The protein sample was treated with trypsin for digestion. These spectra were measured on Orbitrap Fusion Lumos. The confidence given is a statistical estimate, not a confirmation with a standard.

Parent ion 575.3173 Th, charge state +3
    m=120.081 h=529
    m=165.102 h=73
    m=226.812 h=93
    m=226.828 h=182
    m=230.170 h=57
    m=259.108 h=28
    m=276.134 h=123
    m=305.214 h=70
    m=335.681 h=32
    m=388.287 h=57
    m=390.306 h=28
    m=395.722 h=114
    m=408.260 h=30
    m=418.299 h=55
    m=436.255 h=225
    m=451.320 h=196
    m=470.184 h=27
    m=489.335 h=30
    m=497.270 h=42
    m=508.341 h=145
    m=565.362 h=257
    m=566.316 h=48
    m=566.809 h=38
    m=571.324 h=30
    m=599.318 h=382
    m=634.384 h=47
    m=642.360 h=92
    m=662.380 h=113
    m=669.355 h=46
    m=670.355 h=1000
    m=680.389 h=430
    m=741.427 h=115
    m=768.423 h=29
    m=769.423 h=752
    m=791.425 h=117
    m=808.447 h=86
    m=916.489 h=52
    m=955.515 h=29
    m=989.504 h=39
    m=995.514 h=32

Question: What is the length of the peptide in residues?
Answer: Length: 10 residues.

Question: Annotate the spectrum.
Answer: b3 at 670.355, b4 at 769.423, imm F at 120.081, y4 at 680.389, b2 at 599.318, y3 at 565.362, b1 at 436.255, y1 at 451.320, y2 at 508.341, int(FQ) at 276.134, y5-NH3 at 791.425, a4 at 741.427, y5-H2O^2+ at 395.722, y4-H2O at 662.380, a3 at 642.360, y5 at 808.447, whole tag at 305.214, b5 at 916.489, a2 at 571.324, a1 at 408.260, y6 at 955.515

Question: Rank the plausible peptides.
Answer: (tmtpro)-MYAVFQS(fo)GGK(tmtpro)
P(correct): 90%
Alternatives: -

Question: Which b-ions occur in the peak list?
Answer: b1, b2, b3, b4 and b5.

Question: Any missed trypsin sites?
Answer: None present.